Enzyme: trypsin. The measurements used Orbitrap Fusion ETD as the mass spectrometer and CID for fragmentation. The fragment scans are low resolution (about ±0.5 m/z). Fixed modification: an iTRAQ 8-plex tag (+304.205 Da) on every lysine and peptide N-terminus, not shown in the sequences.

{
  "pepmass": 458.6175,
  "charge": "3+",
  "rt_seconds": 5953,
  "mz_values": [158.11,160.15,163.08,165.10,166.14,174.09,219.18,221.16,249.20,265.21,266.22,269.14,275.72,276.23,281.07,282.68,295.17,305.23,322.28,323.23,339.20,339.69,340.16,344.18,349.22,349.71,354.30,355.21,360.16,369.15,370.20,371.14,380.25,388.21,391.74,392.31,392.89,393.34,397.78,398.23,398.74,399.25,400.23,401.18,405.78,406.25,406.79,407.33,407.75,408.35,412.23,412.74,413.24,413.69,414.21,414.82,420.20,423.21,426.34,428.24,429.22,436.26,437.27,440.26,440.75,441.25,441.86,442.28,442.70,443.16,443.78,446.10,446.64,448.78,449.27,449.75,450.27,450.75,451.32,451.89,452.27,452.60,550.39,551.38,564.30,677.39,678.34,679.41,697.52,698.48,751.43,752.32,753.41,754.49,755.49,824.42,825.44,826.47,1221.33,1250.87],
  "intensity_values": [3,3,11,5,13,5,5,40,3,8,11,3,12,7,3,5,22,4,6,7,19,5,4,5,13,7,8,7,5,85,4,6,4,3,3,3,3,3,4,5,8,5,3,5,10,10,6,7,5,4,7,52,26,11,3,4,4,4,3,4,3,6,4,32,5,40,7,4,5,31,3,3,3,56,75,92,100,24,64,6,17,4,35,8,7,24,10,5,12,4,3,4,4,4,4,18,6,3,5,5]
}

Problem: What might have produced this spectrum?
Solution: ATSIFVK (probable)

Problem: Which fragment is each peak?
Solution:
449.75: y5^2+
451.32: y1
412.74: b5^2+
550.39: y2
440.26: y5-H2O^2+
677.39: b4
339.20: b4^2+
824.42: b5
349.22: y3^2+
275.72: y2^2+
697.52: y3
406.25: y4^2+
678.34: b4 isotope
551.38: y2 isotope
564.30: b3
825.44: b5 isotope
698.48: y3 isotope

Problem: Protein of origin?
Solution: Parathyroid hormone 2 receptor (PTH2R, P49190), residues 191 to 197.

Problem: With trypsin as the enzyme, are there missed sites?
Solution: None were missed.

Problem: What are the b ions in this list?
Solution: b3, b4 and b5.